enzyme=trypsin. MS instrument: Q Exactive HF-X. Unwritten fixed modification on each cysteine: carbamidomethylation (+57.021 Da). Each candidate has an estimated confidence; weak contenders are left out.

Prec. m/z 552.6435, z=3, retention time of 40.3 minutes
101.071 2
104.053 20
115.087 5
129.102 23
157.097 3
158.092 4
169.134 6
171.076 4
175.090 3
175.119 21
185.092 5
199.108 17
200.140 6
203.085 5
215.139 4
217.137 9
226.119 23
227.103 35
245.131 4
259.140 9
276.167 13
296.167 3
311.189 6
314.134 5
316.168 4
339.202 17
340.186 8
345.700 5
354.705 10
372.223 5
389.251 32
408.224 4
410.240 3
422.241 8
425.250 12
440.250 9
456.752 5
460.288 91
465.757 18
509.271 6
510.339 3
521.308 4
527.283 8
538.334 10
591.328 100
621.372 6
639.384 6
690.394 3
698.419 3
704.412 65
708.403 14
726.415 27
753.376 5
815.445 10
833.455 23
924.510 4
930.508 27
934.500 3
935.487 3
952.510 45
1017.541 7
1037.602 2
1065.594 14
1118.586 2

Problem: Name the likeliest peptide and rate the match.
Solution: KAPQLTSPELMALTR
Probability: 99%

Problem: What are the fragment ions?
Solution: immonium Q = 101.071, immonium M = 104.053, int SP-CO = 157.097, y1-NH3 = 158.092, int MA-CO = 175.090, y1 = 175.119, int SP = 185.092, int PE-CO = 199.108, b2 = 200.140, int MA = 203.085, int LT = 215.139, int LM-CO = 217.137, int PQ = 226.119, int PE = 227.103, int LM = 245.131, y2-NH3 = 259.140, y2 = 276.167, y5++ = 296.167, b6-H2O++ = 311.189, int SPE = 314.134, int LMA = 316.168, int PQL = 339.202, int PEL = 340.186, b7-H2O++ = 354.705, y3-NH3 = 372.223, y3 = 389.251, b4-NH3 = 408.224, int APQL = 410.240, b4 = 425.250, int PQLT = 440.250, y8-H2O++ = 456.752, y4 = 460.288, y8++ = 465.757, y9++ = 509.271, a5 = 510.339, b5-NH3 = 521.308, int PQLTS = 527.283, b5 = 538.334, y5 = 591.328, b6-H2O = 621.372, b6 = 639.384, a7 = 698.419, y6 = 704.412, b7-H2O = 708.403, b7 = 726.415, y7-H2O = 815.445, y7 = 833.455, a9 = 924.510, y8 = 930.508, b9-H2O = 934.500, b9-NH3 = 935.487, b9 = 952.510, y9 = 1017.541, a10 = 1037.602, b10 = 1065.594, y10 = 1118.586

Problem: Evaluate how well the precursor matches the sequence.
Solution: +0.6 ppm, based on a calculated m/z of 552.6432.

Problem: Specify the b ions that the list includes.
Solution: b2, b4, b5, b6, b7, b9 and b10.